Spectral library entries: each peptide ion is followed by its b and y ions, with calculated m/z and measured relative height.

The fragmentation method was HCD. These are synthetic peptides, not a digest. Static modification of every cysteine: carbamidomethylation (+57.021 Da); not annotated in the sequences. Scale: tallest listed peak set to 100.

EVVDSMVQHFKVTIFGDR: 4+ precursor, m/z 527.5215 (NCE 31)
1) 175.119(28.0%) (y1+)
2) 229.118(20.0%) (b2+)
3) 247.622(7.0%) (y4++)
4) 304.164(3.0%) (y5++)
5) 347.167(37.0%) (y3+)
6) 354.687(2.0%) (y6++)
7) 407.224(2.0%) (y10+++)
8) 468.269(9.0%) (y8++)
9) 482.933(10.0%) (y12+++)
10) 494.236(100.0%) (y4+)
11) 526.613(15.0%) (y13+++)
12) 541.803(11.0%) (y9++)
13) 555.624(43.0%) (y14+++)
14) 593.966(71.0%) (y15+++)
15) 607.320(48.0%) (y5+)
16) 610.333(52.0%) (y10++)
17) 626.989(13.0%) (y16+++)
18) 674.362(25.0%) (y11++)
19) 708.367(79.0%) (y6+)
20) 723.896(70.0%) (y12++)
21) 789.417(43.0%) (y13++)
22) 807.436(37.0%) (y7+)
23) 832.932(57.0%) (y14++)
24) 890.446(61.0%) (y15++)
25) 935.531(18.0%) (y8+)
26) 1082.599(17.0%) (y9+)
27) 1219.658(7.0%) (y10+)

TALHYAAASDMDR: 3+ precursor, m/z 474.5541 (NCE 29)
1) 173.092(16.0%) (b2+)
2) 175.119(46.0%) (y1+)
3) 290.146(16.0%) (y2+)
4) 293.653(2.0%) (b5++)
5) 312.126(7.0%) (y5++)
6) 329.171(9.0%) (b6++)
7) 347.645(1.0%) (y6++)
8) 364.690(6.0%) (b7++)
9) 421.186(70.0%) (y3+)
10) 423.235(21.0%) (b4+)
11) 536.213(63.0%) (y4+)
12) 568.743(14.0%) (y10++)
13) 586.298(17.0%) (b5+)
14) 623.245(100.0%) (y5+)
15) 625.285(8.0%) (y11++)
16) 657.336(32.0%) (b6+)
17) 660.804(5.0%) (y12++)
18) 694.282(42.0%) (y6+)
19) 728.373(56.0%) (b7+)
20) 765.320(22.0%) (y7+)
21) 799.410(14.0%) (b8+)
22) 836.357(16.0%) (y8+)
23) 999.420(21.0%) (y9+)
24) 1001.469(2.0%) (b10+)

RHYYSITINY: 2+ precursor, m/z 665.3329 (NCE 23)
1) 182.081(56.4%) (y1+)
2) 294.167(5.1%) (b2+)
3) 296.124(74.4%) (y2+)
4) 409.208(10.3%) (y3+)
5) 410.709(5.1%) (b6++)
6) 457.231(5.1%) (b3+)
7) 461.233(41.0%) (b7++)
8) 510.256(10.3%) (y4+)
9) 517.775(10.3%) (b8++)
10) 574.796(76.9%) (b9++)
11) 620.294(12.8%) (b4+)
12) 707.326(10.3%) (b5+)
13) 820.410(46.1%) (b6+)
14) 921.458(48.7%) (b7+)
15) 1034.542(100.0%) (b8+)
16) 1148.585(15.4%) (b9+)

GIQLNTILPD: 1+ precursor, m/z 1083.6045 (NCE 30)
1) 171.113(18.0%) (b2+)
2) 231.098(31.0%) (y2+)
3) 299.171(100.0%) (b3+)
4) 344.182(11.0%) (y3+)
5) 412.255(54.0%) (b4+)
6) 526.298(16.0%) (b5+)
7) 627.346(47.0%) (b6+)
8) 740.430(38.0%) (b7+)
9) 853.514(17.0%) (b8+)

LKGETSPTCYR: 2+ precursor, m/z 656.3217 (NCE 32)
1) 175.119(3.0%) (y1+)
2) 242.186(15.0%) (b2+)
3) 299.208(2.0%) (b3+)
4) 338.182(2.0%) (y2+)
5) 428.250(3.0%) (b4+)
6) 498.213(2.0%) (y3+)
7) 529.298(1.0%) (b5+)
8) 599.261(1.0%) (y4+)
9) 599.780(43.0%) (y10++)
10) 616.330(2.0%) (b6+)
11) 696.313(24.0%) (y5+)
12) 783.345(18.0%) (y6+)
13) 884.393(28.0%) (y7+)
14) 1013.436(9.0%) (y8+)
15) 1070.457(100.0%) (y9+)
16) 1198.552(1.0%) (y10+)

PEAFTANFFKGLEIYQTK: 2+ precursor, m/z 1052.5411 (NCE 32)
1) 147.113(15.0%) (y1+)
2) 227.103(69.0%) (b2+)
3) 248.160(39.0%) (y2+)
4) 298.140(100.0%) (b3+)
5) 376.219(19.0%) (y3+)
6) 445.208(25.0%) (b4+)
7) 539.282(43.0%) (y4+)
8) 546.256(12.0%) (b5+)
9) 617.293(13.0%) (b6+)
10) 652.366(18.0%) (y5+)
11) 662.340(6.0%) (b12++)
12) 731.336(12.0%) (b7+)
13) 781.409(17.0%) (y6+)
14) 830.441(10.0%) (y14++)
15) 878.404(16.0%) (b8+)
16) 894.493(6.0%) (y7+)
17) 903.975(6.0%) (y15++)
18) 939.493(15.0%) (y16++)
19) 951.515(44.0%) (y8+)
20) 979.488(8.0%) (b17++)
21) 1004.015(6.0%) (y17++)
22) 1025.473(7.0%) (b9+)
23) 1079.609(28.0%) (y9+)
24) 1153.568(7.0%) (b10+)
25) 1210.589(9.0%) (b11+)
26) 1226.678(38.0%) (y10+)
27) 1323.673(9.0%) (b12+)
28) 1373.746(16.0%) (y11+)
29) 1452.716(15.0%) (b13+)
30) 1487.789(25.0%) (y12+)
31) 1558.826(19.0%) (y13+)
32) 1565.800(8.0%) (b14+)
33) 1659.874(21.0%) (y14+)
34) 1728.863(5.0%) (b15+)
35) 1806.943(8.0%) (y15+)

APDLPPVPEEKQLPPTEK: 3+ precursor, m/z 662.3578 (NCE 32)
1) 147.113(3.0%) (y1+)
2) 169.097(7.0%) (b2+)
3) 276.155(2.0%) (y2+)
4) 284.124(48.0%) (b3+)
5) 377.203(1.0%) (y3+)
6) 397.208(13.0%) (b4+)
7) 474.256(6.0%) (y4+)
8) 494.261(2.0%) (b5+)
9) 535.298(1.0%) (y9++)
10) 571.309(45.0%) (y5+)
11) 648.346(24.0%) (y11++)
12) 684.393(5.0%) (y6+)
13) 690.382(2.0%) (b7+)
14) 697.880(2.0%) (y12++)
15) 707.882(2.0%) (b13++)
16) 746.406(8.0%) (y13++)
17) 794.933(100.0%) (y14++)
18) 812.451(3.0%) (y7+)
19) 851.475(2.0%) (y15++)
20) 908.988(2.0%) (y16++)
21) 940.546(2.0%) (y8+)
22) 1069.589(2.0%) (y9+)
23) 1295.684(13.0%) (y11+)
24) 1491.805(2.0%) (y13+)

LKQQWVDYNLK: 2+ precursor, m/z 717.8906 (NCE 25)
1) 147.113(23.0%) (y1+)
2) 242.186(81.0%) (b2+)
3) 260.197(12.0%) (y2+)
4) 370.245(47.0%) (b3+)
5) 374.240(15.0%) (y3+)
6) 469.243(5.0%) (y7++)
7) 498.303(13.0%) (b4+)
8) 537.303(55.0%) (y4+)
9) 588.296(50.0%) (b9++)
10) 597.301(26.0%) (y9++)
11) 652.330(52.0%) (y5+)
12) 661.349(70.0%) (y10++)
13) 684.383(16.0%) (b5+)
14) 751.398(46.0%) (y6+)
15) 783.451(13.0%) (b6+)
16) 898.478(36.0%) (b7+)
17) 937.478(77.0%) (y7+)
18) 1061.542(8.0%) (b8+)
19) 1065.536(61.0%) (y8+)
20) 1175.584(22.0%) (b9+)
21) 1193.595(100.0%) (y9+)
22) 1288.668(15.0%) (b10+)

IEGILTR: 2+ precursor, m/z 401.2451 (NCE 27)
1) 175.119(4.0%) (y1+)
2) 243.134(22.0%) (b2+)
3) 276.167(4.0%) (y2+)
4) 300.155(7.0%) (b3+)
5) 389.251(13.0%) (y3+)
6) 502.335(3.0%) (y4+)
7) 559.356(100.0%) (y5+)
8) 688.399(46.0%) (y6+)

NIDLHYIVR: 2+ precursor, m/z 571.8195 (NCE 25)
1) 175.119(16.0%) (y1+)
2) 228.134(52.0%) (b2+)
3) 274.187(8.0%) (y2+)
4) 343.161(45.0%) (b3+)
5) 344.200(9.0%) (y5++)
6) 387.271(13.0%) (y3+)
7) 400.742(22.0%) (y6++)
8) 456.245(9.0%) (b4+)
9) 458.256(68.0%) (y7++)
10) 514.798(31.0%) (y8++)
11) 550.335(43.0%) (y4+)
12) 593.304(18.0%) (b5+)
13) 687.394(58.0%) (y5+)
14) 756.367(7.0%) (b6+)
15) 800.478(23.0%) (y6+)
16) 869.452(5.0%) (b7+)
17) 915.505(100.0%) (y7+)
18) 968.520(6.0%) (b8+)